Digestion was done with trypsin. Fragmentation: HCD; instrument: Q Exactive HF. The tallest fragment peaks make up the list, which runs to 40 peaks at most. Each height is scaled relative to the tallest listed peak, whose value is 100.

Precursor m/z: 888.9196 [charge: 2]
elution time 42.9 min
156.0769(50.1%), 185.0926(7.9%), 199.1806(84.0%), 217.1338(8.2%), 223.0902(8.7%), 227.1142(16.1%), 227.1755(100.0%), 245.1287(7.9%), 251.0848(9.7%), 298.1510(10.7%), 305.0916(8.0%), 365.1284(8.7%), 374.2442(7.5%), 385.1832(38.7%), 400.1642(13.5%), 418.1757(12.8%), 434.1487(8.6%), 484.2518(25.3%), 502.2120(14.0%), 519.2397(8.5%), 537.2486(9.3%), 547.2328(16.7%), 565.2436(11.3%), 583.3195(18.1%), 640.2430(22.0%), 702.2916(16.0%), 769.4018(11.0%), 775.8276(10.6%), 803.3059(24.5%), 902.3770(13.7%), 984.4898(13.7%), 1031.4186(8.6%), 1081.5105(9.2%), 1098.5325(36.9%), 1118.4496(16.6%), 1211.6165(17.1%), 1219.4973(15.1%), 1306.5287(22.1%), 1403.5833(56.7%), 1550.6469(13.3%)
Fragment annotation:
internal-PS 185.0926
a2 199.1806
internal-FP-CO 217.1338
b2 227.1755
internal-FP 245.1287
b3 374.2442
internal-PSTSE 502.2120
y6 640.2430
y13++ 702.2916
y14++ 775.8276
y7 803.3059
y8 902.3770
y9 1031.4186
y10 1118.4496
y11 1219.4973
y12 1306.5287
y13 1403.5833
y14 1550.6469
Likeliest peptide: IIFPSTSEVYGMCSDK (0.90)
Mods: none
Molecular formula: C78H121N17O26S2
Calculated mass: 1775.8110 Da
Precursor error: +7.7 ppm
Matched intensity: 55%
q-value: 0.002
Precursor neutral mass: 1775.825 Da
Residues whose order the peaks leave open: G11-K16